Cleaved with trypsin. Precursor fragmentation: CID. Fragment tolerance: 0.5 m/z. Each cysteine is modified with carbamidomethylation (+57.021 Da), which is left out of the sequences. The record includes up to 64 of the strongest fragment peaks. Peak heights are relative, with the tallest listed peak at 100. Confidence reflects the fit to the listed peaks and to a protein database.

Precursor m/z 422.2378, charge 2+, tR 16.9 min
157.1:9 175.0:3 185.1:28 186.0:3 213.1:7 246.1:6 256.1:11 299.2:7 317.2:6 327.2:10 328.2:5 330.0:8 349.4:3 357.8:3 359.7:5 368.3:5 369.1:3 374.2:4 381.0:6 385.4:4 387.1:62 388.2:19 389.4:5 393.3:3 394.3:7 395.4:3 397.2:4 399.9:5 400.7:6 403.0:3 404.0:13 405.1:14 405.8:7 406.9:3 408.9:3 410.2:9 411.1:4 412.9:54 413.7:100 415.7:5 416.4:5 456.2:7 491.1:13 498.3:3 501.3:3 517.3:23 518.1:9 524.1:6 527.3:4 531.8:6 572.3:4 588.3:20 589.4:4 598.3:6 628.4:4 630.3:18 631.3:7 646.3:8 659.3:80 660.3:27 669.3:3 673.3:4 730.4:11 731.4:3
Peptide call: IAAAEAAAR (firm)
Mods: none
Chemical formula: C35H62N12O12
Monoisotopic mass: 842.4610 Da
Share of listed intensity explained: 46%
Cleavages seen: 8 of 8
Measured neutral mass: 842.461 Da
Order not fixed by the main ion series: none
Ion assignments:
ion	m/z
y1 +R	175.0
y2 +A	246.1
y3 +A	317.2
y4 +A	388.2
y5 +E	517.3
y6 +A	588.3
y7 +A	659.3
y8 +A	730.4
b2 +IA	185.1
b3 +A	256.1
b4 +A	327.2
b5 +E	456.2
b6 +A	527.3
b7 +A	598.3
b8 +A	669.3
a2 or y1-H2O	157.1
p-H2O 2+	412.9
y5 13C	518.1
y6 13C	589.4
y7 13C	660.3
y8 13C	731.4